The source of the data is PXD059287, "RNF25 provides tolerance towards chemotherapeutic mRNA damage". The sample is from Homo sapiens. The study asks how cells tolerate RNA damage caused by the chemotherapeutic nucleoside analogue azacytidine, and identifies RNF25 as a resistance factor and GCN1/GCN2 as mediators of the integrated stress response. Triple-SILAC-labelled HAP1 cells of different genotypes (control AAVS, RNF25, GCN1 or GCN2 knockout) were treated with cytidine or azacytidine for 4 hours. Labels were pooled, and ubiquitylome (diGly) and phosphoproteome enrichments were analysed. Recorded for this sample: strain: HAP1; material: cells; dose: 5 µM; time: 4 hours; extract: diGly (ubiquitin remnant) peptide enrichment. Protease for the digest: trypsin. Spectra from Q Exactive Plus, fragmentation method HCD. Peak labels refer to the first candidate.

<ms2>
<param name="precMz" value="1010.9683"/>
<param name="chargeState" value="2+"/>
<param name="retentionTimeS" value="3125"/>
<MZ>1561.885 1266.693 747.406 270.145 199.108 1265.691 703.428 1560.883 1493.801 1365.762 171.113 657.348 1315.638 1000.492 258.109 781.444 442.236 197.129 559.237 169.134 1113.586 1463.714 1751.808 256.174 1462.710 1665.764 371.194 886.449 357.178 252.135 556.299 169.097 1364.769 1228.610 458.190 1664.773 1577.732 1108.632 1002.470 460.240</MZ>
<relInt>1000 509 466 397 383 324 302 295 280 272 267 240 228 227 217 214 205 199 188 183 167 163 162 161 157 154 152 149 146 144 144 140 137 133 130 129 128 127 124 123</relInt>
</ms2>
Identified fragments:
ion	m/z
a2	171.113
b2	199.108
b3-H2O	252.135
y2	256.174
b3	270.145
b4	357.178
int. PASSD	458.190
y4	556.299
b6	559.237
y5	657.348
y7	886.449
y8	1000.492
prec-NH3++	1002.470
y9	1113.586
y10	1228.610
y11	1315.638
y12	1462.710
y12 M+1	1463.714
y13	1577.732
y14	1664.773
y14 M+1	1665.764
y15	1751.808
Peptide call: TPASSDFSDLNTQTNWTK[+8.0142], 0.99
Modifications: a heavy SILAC label on K18 | Theoretical neutral mass: 2019.9265 Da | Error: -2.2 ppm | Backbone bonds with an ion: 13 of 17 | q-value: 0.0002 | From protein: NHS-like protein 1 (NHSL1, Q5SYE7) | Taxon: Homo sapiens | Stretches of unproven order: T1-P2, T12-Q13, N15-W16, T17-K18